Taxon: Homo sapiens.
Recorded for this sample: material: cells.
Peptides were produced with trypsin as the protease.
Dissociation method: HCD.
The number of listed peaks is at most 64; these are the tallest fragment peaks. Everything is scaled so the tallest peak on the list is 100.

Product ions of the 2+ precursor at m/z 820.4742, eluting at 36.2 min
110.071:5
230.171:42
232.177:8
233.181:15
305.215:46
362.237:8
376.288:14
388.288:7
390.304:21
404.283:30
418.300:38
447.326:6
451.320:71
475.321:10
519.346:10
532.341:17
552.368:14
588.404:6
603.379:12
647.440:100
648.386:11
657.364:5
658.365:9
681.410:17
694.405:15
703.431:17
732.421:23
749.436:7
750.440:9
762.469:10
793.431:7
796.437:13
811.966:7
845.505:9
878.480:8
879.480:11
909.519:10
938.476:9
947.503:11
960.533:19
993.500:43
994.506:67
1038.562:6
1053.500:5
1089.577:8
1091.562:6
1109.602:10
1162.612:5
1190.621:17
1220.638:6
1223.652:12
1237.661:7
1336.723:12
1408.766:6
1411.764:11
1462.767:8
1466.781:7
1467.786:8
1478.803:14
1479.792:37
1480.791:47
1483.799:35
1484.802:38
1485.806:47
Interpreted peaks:
451.32  y1+
647.44  y3+
762.47  y4+
418.30  b1+
519.35  b2+
648.39  b3+
749.44  b4+
878.48  b5+
993.50  b6+
390.30  a1+
811.97  p-NH3++
305.22  cleaved tag
Likeliest peptide: [TMTpro]-ITETEDPVK[TMTpro]
Reliability: 0.99
PTMs: a TMTpro tag on the N-terminus and a TMTpro tag on K9 | Formula: C60[13C]14H124N12[15N]4O24 | Intensity explained: 32% | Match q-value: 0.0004 | Protein: CTP synthase 2 (CTPS2, Q9NRF8) | Position in protein: 345-353 | Species: Homo sapiens | Precursor neutral mass: 1638.934 Da | Order taken from the database: P7-V8
Apparently also in the isolation window: [TMTpro]-GILDEDNEK[TMTpro] (2+, m/z 820.96): b2+ 475.32, b3+ 588.40, y3+ 694.41, b4+ 703.43, y5+ 938.48, b6+ 947.50, y6+ 1053.50